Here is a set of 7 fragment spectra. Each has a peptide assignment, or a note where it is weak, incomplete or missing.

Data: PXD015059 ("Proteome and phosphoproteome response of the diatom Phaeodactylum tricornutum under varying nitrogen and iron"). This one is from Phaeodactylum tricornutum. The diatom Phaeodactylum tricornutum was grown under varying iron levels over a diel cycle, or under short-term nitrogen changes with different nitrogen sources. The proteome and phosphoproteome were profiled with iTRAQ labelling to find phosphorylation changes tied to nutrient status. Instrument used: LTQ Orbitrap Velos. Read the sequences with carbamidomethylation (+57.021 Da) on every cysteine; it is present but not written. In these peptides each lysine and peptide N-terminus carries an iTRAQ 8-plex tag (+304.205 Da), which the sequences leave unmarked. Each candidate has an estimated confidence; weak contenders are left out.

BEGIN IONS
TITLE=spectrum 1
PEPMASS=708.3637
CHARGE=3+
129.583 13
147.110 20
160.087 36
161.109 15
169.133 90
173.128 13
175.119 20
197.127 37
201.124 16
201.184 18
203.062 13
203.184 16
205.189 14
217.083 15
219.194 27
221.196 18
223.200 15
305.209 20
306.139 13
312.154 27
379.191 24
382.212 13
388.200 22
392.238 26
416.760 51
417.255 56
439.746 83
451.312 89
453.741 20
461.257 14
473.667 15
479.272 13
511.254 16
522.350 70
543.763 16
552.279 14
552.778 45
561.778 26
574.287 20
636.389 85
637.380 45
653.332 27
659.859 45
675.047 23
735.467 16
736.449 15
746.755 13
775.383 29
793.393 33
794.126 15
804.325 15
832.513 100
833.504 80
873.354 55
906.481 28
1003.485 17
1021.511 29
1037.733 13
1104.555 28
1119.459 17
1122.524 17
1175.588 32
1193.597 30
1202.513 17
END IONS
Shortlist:
#1 SSS(ph)SASLDTAPVNAK (0.45)
#2 SSSS(ph)ASLDTAPVNAK (0.40)
#3 SSSSAS(ph)LDTAPVNAK (0.10)
The peaks do not settle the modification site.
Measured neutral mass: 2122.069 Da
Assignments, taking the likeliest candidate: 305.209 -> whole tag | 392.238 -> b1+ | 416.760 -> y5++ | 451.312 -> y1+ | 461.257 -> b2-H2O+ | 479.272 -> b2+ | 522.350 -> y2+ | 636.389 -> y3+ | 735.467 -> y4+ | 793.393 -> b6-H3PO4+ | 804.325 -> b5+ | 832.513 -> y5+ | 833.504 -> y5+ iso1 | 873.354 -> b6-H2O+ | 906.481 -> b7-H3PO4+ | 1021.511 -> b8-H3PO4+ | 1119.459 -> b8+ | 1122.524 -> b9-H3PO4+ | 1193.597 -> b10-H3PO4+ | 1202.513 -> b9-H2O+

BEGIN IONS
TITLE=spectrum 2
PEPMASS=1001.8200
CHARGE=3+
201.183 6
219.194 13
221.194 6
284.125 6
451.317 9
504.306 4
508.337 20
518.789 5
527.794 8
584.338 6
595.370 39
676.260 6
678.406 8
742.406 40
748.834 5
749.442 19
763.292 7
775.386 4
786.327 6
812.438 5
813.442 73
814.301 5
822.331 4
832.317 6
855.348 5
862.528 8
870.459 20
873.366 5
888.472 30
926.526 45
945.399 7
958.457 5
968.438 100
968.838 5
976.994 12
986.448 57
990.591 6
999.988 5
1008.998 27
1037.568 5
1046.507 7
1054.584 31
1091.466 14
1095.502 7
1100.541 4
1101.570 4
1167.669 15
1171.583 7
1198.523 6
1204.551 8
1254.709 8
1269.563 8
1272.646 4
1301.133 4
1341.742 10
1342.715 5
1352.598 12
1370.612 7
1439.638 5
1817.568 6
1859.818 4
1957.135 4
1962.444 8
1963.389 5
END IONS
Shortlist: none found
Measured neutral mass: 3002.438 Da

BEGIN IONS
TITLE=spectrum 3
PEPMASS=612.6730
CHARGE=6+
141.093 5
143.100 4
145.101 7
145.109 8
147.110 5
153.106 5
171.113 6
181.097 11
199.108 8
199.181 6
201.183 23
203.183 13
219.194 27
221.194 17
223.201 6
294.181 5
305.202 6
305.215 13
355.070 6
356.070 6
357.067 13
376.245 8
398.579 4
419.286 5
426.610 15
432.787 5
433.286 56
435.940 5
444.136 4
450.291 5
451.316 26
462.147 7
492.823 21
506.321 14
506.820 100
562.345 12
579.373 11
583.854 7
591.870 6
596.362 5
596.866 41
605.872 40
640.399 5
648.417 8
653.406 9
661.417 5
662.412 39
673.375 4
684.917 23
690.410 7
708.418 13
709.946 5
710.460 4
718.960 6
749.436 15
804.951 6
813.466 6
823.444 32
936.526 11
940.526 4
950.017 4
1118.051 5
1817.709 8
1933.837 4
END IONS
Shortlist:
#1 AGKFPTLLSGSDDM(ox)QEKIDEQK isolated at M+1 (0.90)
#2 AGKFPTLLSGSDDM(ox)Q(deam)EKIDEQK (0.05)
The 1 Da shift has two readings: isotope or deamidation.
Molecular formula: C132[13C]28H265N39[15N]4O51S; Measured neutral mass: 3669.994 Da (M+1 peak)
Assignments, taking the likeliest candidate: 171.113 -> internal-PT-CO | 181.097 -> internal-PT-H2O | 199.108 -> internal-PT | 305.215 -> whole tag | 376.245 -> b1+ | 451.316 -> y1+ | 506.820 -> b4++ | 562.345 -> y2-NH3+ | 579.373 -> y2+ | 596.866 -> b6-H2O++ | 605.872 -> b6++ | 653.406 -> b7-H2O++ | 661.417 -> internal-KID | 662.412 -> b7++ | 684.917 -> y6++ | 690.410 -> y3-H2O+ | 708.418 -> y3+ | 709.946 -> b8-H2O++ | 710.460 -> b8-H2O++ iso1 | 718.960 -> b8++ | 749.436 -> y7++ | 804.951 -> y8-NH3++ | 813.466 -> y8++ | 823.444 -> y4+ | 936.526 -> y5+ | 940.526 -> b13-H2O++

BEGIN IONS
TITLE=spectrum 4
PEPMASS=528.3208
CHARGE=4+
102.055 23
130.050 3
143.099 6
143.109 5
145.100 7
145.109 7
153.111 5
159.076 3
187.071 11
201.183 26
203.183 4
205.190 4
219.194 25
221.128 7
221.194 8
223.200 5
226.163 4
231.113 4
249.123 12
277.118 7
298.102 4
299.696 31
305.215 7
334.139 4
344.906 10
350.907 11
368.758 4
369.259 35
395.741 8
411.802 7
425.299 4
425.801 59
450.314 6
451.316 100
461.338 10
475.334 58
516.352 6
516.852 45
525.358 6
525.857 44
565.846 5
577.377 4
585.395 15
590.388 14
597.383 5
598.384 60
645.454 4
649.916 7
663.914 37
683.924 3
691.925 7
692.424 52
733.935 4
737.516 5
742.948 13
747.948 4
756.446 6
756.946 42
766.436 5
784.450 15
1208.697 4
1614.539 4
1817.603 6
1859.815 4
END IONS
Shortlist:
#1 KIVTFEGEFK (0.99)
Molecular formula: C78[13C]21H160N21[15N]3O25; Precursor error: -2.9 ppm; Measured neutral mass: 2109.254 Da
Assignments: 102.055 -> imm. E | 159.076 -> internal-EG-CO | 187.071 -> internal-EG | 221.128 -> internal-TF-CO | 226.163 -> y1++ | 231.113 -> internal-TF-H2O | 249.123 -> internal-TF | 277.118 -> internal-FE | 299.696 -> y2++ | 305.215 -> whole tag | 334.139 -> internal-FEG | 369.259 -> b1++ | 425.801 -> b2++ | 451.316 -> y1+ | 475.334 -> b3++ | 516.852 -> b4-H2O++ | 525.857 -> b4++ | 590.388 -> b5-H2O++ | 598.384 -> y2+ | 663.914 -> b6++ | 692.424 -> b7++ | 737.516 -> b1+ | 756.946 -> b8++ | 766.436 -> y4-H2O+ | 784.450 -> y4+

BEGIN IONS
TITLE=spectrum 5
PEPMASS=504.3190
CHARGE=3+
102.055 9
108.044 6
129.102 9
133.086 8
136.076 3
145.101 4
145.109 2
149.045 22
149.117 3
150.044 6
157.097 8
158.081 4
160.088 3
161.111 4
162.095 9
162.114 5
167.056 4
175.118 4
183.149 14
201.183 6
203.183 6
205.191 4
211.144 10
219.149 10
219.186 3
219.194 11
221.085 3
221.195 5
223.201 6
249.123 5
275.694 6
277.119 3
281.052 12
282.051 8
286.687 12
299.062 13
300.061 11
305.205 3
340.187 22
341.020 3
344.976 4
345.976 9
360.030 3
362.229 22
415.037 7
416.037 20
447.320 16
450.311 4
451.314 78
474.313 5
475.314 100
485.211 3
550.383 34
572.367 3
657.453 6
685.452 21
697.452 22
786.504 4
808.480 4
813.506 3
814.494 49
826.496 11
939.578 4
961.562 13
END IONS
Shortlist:
#1 GIPLEFVK (0.99)
Molecular formula: C58[13C]14H119N15[15N]2O17; Precursor error: -1.9 ppm; Measured neutral mass: 1509.935 Da
Assignments: 102.055 -> imm. E | 183.149 -> internal-IP-CO | 211.144 -> internal-IP | 249.123 -> internal-EF-CO | 275.694 -> y2++ | 277.119 -> internal-EF | 340.187 -> internal-PLE | 362.229 -> b1+ | 447.320 -> a2+ | 451.314 -> y1+ | 475.314 -> b2+ | 550.383 -> y2+ | 572.367 -> b3+ | 657.453 -> a4+ | 685.452 -> b4+ | 697.452 -> y3+ | 786.504 -> a5+ | 808.480 -> y4-H2O+ | 814.494 -> b5+ | 826.496 -> y4+ | 939.578 -> y5+ | 961.562 -> b6+

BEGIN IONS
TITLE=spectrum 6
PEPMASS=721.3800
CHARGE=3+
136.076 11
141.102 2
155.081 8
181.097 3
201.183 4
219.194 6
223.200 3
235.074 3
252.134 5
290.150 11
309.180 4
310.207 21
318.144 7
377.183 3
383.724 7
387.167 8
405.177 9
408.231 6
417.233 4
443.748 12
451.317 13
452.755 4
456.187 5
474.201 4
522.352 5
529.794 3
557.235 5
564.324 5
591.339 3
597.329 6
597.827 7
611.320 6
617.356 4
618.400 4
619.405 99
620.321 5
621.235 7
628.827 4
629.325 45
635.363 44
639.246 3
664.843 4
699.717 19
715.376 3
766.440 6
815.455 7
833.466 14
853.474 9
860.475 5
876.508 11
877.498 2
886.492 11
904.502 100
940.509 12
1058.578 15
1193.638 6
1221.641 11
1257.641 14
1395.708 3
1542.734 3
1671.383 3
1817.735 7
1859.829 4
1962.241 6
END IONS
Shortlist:
#1 SATAPTAPGYSSM(ox)PAK isolated at M+1 (0.99)
Molecular formula: C80[13C]14H153N23[15N]2O30S; Measured neutral mass: 2161.118 Da (M+1 peak)
Assignments: 136.076 -> imm. Y | 155.081 -> internal-PG | 235.074 -> internal-SM(ox) | 310.207 -> y3++ | 318.144 -> internal-PGY | 383.724 -> y4++ | 405.177 -> internal-PGYS | 451.317 -> y1+ | 522.352 -> y2+ | 564.324 -> b3+ | 597.329 -> y9-CH4SO++ | 597.827 -> y9-CH4SO++ iso1 | 617.356 -> b4-H2O+ | 619.405 -> y3+ | 620.321 -> y9-H2O++ | 629.325 -> y9++ | 635.363 -> b4+ | 639.246 -> internal-PGYSSM(ox) | 664.843 -> y10++ | 699.717 -> parent-CH4SO+++ | 766.440 -> y4+ | 815.455 -> b6-H2O+ | 833.466 -> b6+ | 853.474 -> y5+ | 876.508 -> a7+ | 877.498 -> a7+ iso1 | 886.492 -> b7-H2O+ | 904.502 -> b7+ | 940.509 -> y6+ | 1058.578 -> b9+ | 1193.638 -> a10+ | 1221.641 -> b10+ | 1257.641 -> y9+ | 1395.708 -> b12+ | 1542.734 -> b13+

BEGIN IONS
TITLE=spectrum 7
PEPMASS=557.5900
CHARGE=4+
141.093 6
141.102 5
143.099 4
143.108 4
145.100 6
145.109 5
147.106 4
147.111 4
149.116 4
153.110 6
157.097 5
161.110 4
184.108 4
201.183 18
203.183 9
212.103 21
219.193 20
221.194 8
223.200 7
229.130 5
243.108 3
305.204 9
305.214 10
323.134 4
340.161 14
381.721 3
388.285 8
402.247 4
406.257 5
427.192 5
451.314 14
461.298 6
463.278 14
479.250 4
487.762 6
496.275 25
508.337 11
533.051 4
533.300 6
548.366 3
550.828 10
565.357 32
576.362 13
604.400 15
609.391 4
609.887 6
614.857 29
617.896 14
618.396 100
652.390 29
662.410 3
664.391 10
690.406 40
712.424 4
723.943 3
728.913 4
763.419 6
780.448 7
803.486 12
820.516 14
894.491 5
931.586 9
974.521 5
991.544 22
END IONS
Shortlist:
#1 TGLNLKPNQSGGK isolated at M+1 (0.99)
Molecular formula: C76[13C]21H168N27[15N]3O28; Measured neutral mass: 2226.331 Da (M+1 peak)
Assignments: 184.108 -> internal-PN-CO | 212.103 -> internal-PN | 243.108 -> internal-NQ | 305.214 -> whole tag | 340.161 -> internal-PNQ | 381.721 -> y5-H2O++ | 406.257 -> b1+ | 427.192 -> internal-PNQS | 451.314 -> y1+ | 463.278 -> b2+ | 487.762 -> y7-NH3++ | 496.275 -> y7++ | 508.337 -> y2+ | 548.366 -> a3+ | 565.357 -> y3+ | 576.362 -> b3+ | 609.391 -> b6-H2O++ | 609.887 -> b6-NH3++ | 618.396 -> b6++ | 652.390 -> y4+ | 662.410 -> a4+ | 690.406 -> b4+ | 712.424 -> y8++ | 723.943 -> b8++ | 763.419 -> y5-NH3+ | 780.448 -> y5+ | 803.486 -> b5+ | 894.491 -> y6+ | 974.521 -> y7-NH3+ | 991.544 -> y7+